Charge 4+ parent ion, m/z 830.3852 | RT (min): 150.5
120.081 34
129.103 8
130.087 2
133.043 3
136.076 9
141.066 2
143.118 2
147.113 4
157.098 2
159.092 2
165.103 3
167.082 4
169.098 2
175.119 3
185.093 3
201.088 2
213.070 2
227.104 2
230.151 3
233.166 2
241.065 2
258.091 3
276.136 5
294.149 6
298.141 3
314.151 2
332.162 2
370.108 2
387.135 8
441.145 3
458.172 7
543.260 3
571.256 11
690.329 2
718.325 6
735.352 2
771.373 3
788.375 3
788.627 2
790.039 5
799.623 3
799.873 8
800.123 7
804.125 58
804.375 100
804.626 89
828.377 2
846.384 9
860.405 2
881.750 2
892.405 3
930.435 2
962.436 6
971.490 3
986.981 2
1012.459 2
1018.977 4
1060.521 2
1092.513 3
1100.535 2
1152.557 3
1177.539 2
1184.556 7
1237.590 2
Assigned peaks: no ion series assigned
ID: no confident match

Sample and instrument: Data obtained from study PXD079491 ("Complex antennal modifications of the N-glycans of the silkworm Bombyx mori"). Origin (species): Bombyx mori. Silkworm proteins, HILIC-enriched and trypsin-digested in solution (or gel bands in-gel digested), run on an Ultimate 3000 nano-HPLC with PepMap precolumn and a Q Exactive HF by LC-MS/MS. Recorded for this sample: extract: HILIC glycopeptide enrichment, trypsin in-solution digest. Proteolytic enzyme: trypsin. Tandem mass spectra were obtained on Q Exactive HF by means of HCD fragmentation.